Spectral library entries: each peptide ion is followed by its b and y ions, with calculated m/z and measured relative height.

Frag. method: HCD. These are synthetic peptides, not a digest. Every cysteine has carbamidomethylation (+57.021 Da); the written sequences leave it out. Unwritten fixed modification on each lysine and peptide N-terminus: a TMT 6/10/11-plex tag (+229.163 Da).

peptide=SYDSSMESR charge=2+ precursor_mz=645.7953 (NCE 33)
BEGIN PEAKS
	175.119 -> 38 [y1]
	262.151 -> 100 [y2]
	317.202 -> 14 [b1]
	595.292 -> 62 [b3]
	682.325 -> 5 [b4]
	696.298 -> 76 [y6]
	769.357 -> 33 [b5]
	900.397 -> 24 [b6]
	974.388 -> 14 [y8]
	1029.440 -> 57 [b7]
	1116.472 -> 14 [b8]
END PEAKS

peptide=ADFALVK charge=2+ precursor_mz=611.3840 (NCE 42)
BEGIN PEAKS
	301.207 -> 26 [b1]
	376.276 -> 65 [y1]
	416.234 -> 100 [b2]
	475.344 -> 40 [y2]
	563.303 -> 41 [b3]
	588.428 -> 25 [y3]
	634.340 -> 73 [b4]
	659.465 -> 15 [y4]
	747.424 -> 47 [b5]
	806.534 -> 16 [y5]
	846.492 -> 14 [b6]
	921.561 -> 7 [y6]
END PEAKS

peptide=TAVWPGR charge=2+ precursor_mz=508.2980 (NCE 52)
BEGIN PEAKS
	175.119 -> 52 [y1]
	232.140 -> 3 [y2]
	329.193 -> 32 [y3]
	331.218 -> 47 [b1]
	402.255 -> 100 [b2]
	501.323 -> 36 [b3]
	515.273 -> 8 [y4]
	614.341 -> 2 [y5]
	685.378 -> 4 [y6]
	687.403 -> 2 [b4]
END PEAKS

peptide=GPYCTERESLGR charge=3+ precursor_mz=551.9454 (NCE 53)
BEGIN PEAKS
	173.116 -> 2 [y3 2+]
	175.119 -> 44 [y1]
	232.140 -> 15 [y2]
	287.192 -> 100 [b1]
	345.224 -> 7 [y3]
	359.204 -> 4 [y6 2+]
	384.244 -> 11 [b2]
	423.725 -> 2 [y7 2+]
	432.257 -> 22 [y4]
	547.308 -> 26 [b3]
	561.299 -> 15 [y5]
	655.306 -> 2 [b9 2+]
	707.338 -> 5 [b4]
	808.386 -> 1 [b5]
	937.429 -> 2 [b6]
END PEAKS

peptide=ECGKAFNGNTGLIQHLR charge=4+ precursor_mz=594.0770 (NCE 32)
BEGIN PEAKS
	175.119 -> 49 [y1]
	213.135 -> 7 [y3 2+]
	277.164 -> 2 [y4 2+]
	288.203 -> 21 [y2]
	333.706 -> 10 [y5 2+]
	359.213 -> 13 [b1]
	418.759 -> 5 [y7 2+]
	425.262 -> 49 [y3]
	467.265 -> 64 [b4 2+]
	469.283 -> 3 [y8 2+]
	502.784 -> 97 [b5 2+]
	553.320 -> 100 [y4]
	576.318 -> 59 [b6 2+]
	611.836 -> 3 [y11 2+]
	633.339 -> 59 [b7 2+]
	661.850 -> 63 [b8 2+]
	666.405 -> 100 [y5]
	672.365 -> 3 [y16 3+]
	718.871 -> 75 [b9 2+]
	769.395 -> 20 [b10 2+]
	779.489 -> 28 [y6]
	797.906 -> 72 [b11 2+]
	836.510 -> 56 [y7]
	854.448 -> 18 [b12 2+]
	937.558 -> 20 [y8]
	1108.622 -> 5 [y10]
END PEAKS

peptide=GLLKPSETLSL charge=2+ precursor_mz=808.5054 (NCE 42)
BEGIN PEAKS
	132.102 -> 8 [y1]
	219.134 -> 21 [y2]
	287.192 -> 60 [b1]
	400.276 -> 100 [b2]
	484.339 -> 3 [b5 2+]
	513.360 -> 74 [b3]
	527.855 -> 22 [b6 2+]
	592.376 -> 85 [b7 2+]
	642.900 -> 48 [b8 2+]
	699.442 -> 11 [b9 2+]
	742.958 -> 5 [b10 2+]
	746.393 -> 4 [y7]
	870.618 -> 15 [b4]
	1054.703 -> 1 [b6]
	1103.651 -> 6 [y8]
	1183.745 -> 2 [b7]
	1216.735 -> 2 [y9]
	1284.793 -> 1 [b8]
	1329.819 -> 1 [y10]
END PEAKS

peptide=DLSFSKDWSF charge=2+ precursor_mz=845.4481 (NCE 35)
BEGIN PEAKS
	166.086 -> 1 [y1]
	253.118 -> 2 [y2]
	345.197 -> 59 [b1]
	458.281 -> 17 [b2]
	545.313 -> 15 [b3]
	568.839 -> 9 [b6 2+]
	626.353 -> 100 [b7 2+]
	692.382 -> 7 [b4]
	719.393 -> 12 [b8 2+]
	762.909 -> 11 [b9 2+]
	779.414 -> 5 [b5]
	911.482 -> 4 [y5]
	998.514 -> 6 [y6]
	1145.583 -> 4 [y7]
	1232.615 -> 5 [y8]
	1251.698 -> 1 [b7]
	1345.699 -> 5 [y9]
END PEAKS

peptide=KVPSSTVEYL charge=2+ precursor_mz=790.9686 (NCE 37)
BEGIN PEAKS
	132.102 -> 7 [y1]
	295.165 -> 15 [y2]
	479.310 -> 38 [b5 2+]
	529.834 -> 100 [b6 2+]
	579.368 -> 38 [b7 2+]
	587.428 -> 35 [b1]
	643.890 -> 51 [b8 2+]
	686.497 -> 21 [b2]
	725.421 -> 3 [b9 2+]
	870.581 -> 2 [b4]
	957.613 -> 4 [b5]
	1058.661 -> 7 [b6]
	1157.729 -> 3 [b7]
	1286.772 -> 3 [b8]
END PEAKS

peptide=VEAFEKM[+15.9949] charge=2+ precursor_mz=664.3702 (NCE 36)
BEGIN PEAKS
	329.239 -> 66 [b1]
	458.281 -> 85 [b2]
	523.311 -> 9 [y2]
	529.318 -> 57 [b3]
	581.847 -> 52 [b6 2+]
	652.354 -> 9 [y3]
	676.387 -> 60 [b4]
	799.422 -> 12 [y4]
	805.429 -> 100 [b5]
	870.459 -> 10 [y5]
	999.502 -> 12 [y6]
END PEAKS

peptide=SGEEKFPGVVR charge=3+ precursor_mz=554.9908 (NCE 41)
BEGIN PEAKS
	175.119 -> 77 [y1]
	264.169 -> 2 [y5 2+]
	274.187 -> 5 [y2]
	317.202 -> 9 [b1]
	374.224 -> 4 [b2]
	430.277 -> 6 [y4]
	495.287 -> 48 [b5 2+]
	503.266 -> 15 [b3]
	516.332 -> 14 [y7 2+]
	527.330 -> 31 [y5]
	568.821 -> 50 [b6 2+]
	580.853 -> 11 [y8 2+]
	617.348 -> 7 [b7 2+]
	632.309 -> 14 [b4]
	645.374 -> 12 [y9 2+]
	645.858 -> 100 [b8 2+]
	673.885 -> 14 [y10 2+]
	674.398 -> 18 [y6]
	695.393 -> 26 [b9 2+]
	1136.635 -> 4 [b6]
END PEAKS

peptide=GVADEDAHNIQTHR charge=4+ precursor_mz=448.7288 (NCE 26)
BEGIN PEAKS
	156.593 -> 2 [y2 2+]
	175.119 -> 13 [y1]
	207.116 -> 4 [y3 2+]
	271.146 -> 1 [y4 2+]
	287.192 -> 12 [b1]
	302.495 -> 6 [y7 3+]
	312.178 -> 16 [y2]
	326.174 -> 14 [y8 3+]
	327.688 -> 2 [y5 2+]
	364.516 -> 5 [y9 3+]
	384.709 -> 5 [y6 2+]
	386.260 -> 100 [b2]
	407.530 -> 6 [y10 3+]
	413.226 -> 49 [y3]
	445.873 -> 7 [y11 3+]
	453.239 -> 35 [y7 2+]
	457.297 -> 65 [b3]
	469.552 -> 3 [y12 3+]
	488.757 -> 28 [y8 2+]
	512.748 -> 9 [b8 2+]
	541.284 -> 20 [y4]
	546.271 -> 59 [y9 2+]
	569.770 -> 40 [b9 2+]
	572.324 -> 73 [b4]
	610.792 -> 37 [y10 2+]
	626.312 -> 22 [b10 2+]
	654.368 -> 8 [y5]
	668.305 -> 50 [y11 2+]
	690.341 -> 4 [b11 2+]
	701.367 -> 9 [b5]
	703.824 -> 7 [y12 2+]
	768.411 -> 16 [y6]
	816.394 -> 15 [b6]
	887.431 -> 5 [b7]
	905.470 -> 2 [y7]
END PEAKS

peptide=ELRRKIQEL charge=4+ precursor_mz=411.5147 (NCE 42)
BEGIN PEAKS
	132.102 -> 43 [y1]
	262.171 -> 12 [b4 3+]
	314.703 -> 12 [b3 2+]
	359.213 -> 100 [b1]
	381.257 -> 15 [b5 3+]
	391.254 -> 37 [y7 3+]
	392.753 -> 13 [b4 2+]
	418.952 -> 53 [b6 3+]
	428.949 -> 11 [y8 3+]
	461.638 -> 4 [b7 3+]
	472.297 -> 24 [b2]
	508.327 -> 5 [y6 2+]
	586.377 -> 9 [y7 2+]
	628.398 -> 10 [b3]
END PEAKS